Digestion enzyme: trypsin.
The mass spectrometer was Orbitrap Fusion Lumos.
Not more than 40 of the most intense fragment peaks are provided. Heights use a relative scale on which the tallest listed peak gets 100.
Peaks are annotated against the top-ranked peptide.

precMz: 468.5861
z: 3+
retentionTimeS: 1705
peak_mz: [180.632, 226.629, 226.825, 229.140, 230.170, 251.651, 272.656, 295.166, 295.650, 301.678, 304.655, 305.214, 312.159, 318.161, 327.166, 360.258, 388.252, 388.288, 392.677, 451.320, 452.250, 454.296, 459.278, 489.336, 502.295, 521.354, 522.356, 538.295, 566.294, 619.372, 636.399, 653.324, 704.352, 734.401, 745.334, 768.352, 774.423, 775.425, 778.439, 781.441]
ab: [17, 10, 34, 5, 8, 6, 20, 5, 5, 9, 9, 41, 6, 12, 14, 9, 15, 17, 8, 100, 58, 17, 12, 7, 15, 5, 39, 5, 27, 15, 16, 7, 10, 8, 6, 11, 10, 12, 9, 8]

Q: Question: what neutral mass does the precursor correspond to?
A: Evaluating 3 × (m/z − 1.00728) gives 1402.736 Da.

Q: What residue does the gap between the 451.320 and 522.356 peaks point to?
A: The gap comes to 71.036. The residue that fits is alanine (A), residue mass 71.037.

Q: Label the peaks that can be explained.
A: 305.21 is cleaved tag; 451.32 is y1; 452.25 is b1; 502.30 is b2-CH4SO; 522.36 is y2; 538.30 is a2; 566.29 is b2; 619.37 is y3-NH3; 636.40 is y3; 653.32 is b3; 704.35 is b4-CH4SO; 734.40 is y4-NH3; 768.35 is b4

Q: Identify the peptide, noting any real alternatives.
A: [+304.2071]-M[+15.9949]NSDNAK[+304.2071] [99%]

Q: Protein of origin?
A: Methyl-accepting chemotaxis protein (mcp, Q6MNZ1), residues 402 to 408; number of other genes with the same peptide: 3.

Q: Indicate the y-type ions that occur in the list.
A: y1, y2 and y3.

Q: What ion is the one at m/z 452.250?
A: Ion: b1. m/z: 452.250. Corresponds to the first residue (M), charge 1+.

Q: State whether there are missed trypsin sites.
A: Missed cleavages: none.